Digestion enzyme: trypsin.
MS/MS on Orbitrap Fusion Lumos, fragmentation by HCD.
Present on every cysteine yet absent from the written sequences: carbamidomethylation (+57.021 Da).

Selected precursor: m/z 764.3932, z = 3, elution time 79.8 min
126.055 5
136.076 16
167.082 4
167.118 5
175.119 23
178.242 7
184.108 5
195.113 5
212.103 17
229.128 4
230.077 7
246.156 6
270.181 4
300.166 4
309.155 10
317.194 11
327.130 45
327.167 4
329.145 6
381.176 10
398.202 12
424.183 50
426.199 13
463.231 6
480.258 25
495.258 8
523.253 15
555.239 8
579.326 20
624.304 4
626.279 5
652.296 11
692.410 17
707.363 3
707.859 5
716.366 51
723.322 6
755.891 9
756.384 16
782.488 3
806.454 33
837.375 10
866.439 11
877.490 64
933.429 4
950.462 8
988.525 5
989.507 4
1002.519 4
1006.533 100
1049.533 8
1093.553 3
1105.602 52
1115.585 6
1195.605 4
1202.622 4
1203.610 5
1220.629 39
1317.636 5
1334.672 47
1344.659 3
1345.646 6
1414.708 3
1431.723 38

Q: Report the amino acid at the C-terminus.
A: R, arginine.

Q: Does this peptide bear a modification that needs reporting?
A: No, there is none to report.

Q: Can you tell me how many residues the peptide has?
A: 20 residues.

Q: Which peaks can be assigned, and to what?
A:
- 1006.533: y(9)
- 877.490: y(8)
- 1105.602: y(10)
- 716.366: y(13)++
- 424.183: internal PPND
- 1334.672: y(12)
- 327.130: internal PND
- 1220.629: y(11)
- 1431.723: y(13)
- 806.454: y(7)
- 480.258: y(4)
- 175.119: y(1)
- 579.326: y(5)
- 692.410: y(6)
- 212.103: internal PN
- 756.384: y(14)-NH3++
- 136.076: imm(Y)
- 523.253: internal PPNDV
- 426.199: internal PNDV
- 652.296: internal PPNDVE
- 317.194: y(3)
- 309.155: internal PPN
- 755.891: y(14)-H2O++
- 495.258: y(9)-NH3++
- 555.239: internal PNDVE
- 230.077: internal ND
- 329.145: internal NDV
- 246.156: y(2)
- 463.231: y(4)-NH3
- 1317.636: y(12)-NH3
- 707.859: y(13)-H2O++ M+1
- 1203.610: y(11)-NH3
- 195.113: internal PP
- 988.525: y(9)-H2O
- 626.279: internal PNDVEA
- 167.118: internal PP-CO
- 184.108: internal PN-CO
- 300.166: y(3)-NH3
- 1202.622: y(11)-H2O
- 989.507: y(9)-NH3
- 229.128: y(2)-NH3
- 707.363: y(13)-H2O++

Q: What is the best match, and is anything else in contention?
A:
1. RQPHLMPPNDVEANLVYAAR (prob. 99%)